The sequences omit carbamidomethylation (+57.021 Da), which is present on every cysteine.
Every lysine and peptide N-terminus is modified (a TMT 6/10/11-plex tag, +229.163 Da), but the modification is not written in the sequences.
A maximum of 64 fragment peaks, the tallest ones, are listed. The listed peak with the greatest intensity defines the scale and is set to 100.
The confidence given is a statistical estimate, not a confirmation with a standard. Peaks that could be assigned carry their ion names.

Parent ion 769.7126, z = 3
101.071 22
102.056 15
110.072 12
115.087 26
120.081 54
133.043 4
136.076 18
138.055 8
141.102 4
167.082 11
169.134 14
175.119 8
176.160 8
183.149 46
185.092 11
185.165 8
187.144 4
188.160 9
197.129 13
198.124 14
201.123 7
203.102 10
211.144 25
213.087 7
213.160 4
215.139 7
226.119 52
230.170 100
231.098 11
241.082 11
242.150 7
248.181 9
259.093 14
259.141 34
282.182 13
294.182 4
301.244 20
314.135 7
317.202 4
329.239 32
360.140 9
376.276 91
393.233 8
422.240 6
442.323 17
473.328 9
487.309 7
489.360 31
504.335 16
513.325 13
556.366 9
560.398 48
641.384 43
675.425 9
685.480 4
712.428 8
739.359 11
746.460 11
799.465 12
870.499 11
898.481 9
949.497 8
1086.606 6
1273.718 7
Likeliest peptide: no reliable match

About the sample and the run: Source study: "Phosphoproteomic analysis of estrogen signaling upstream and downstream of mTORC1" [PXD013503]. Sample organism: Homo sapiens. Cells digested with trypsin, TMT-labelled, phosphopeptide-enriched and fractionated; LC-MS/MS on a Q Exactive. Acquired on Q Exactive.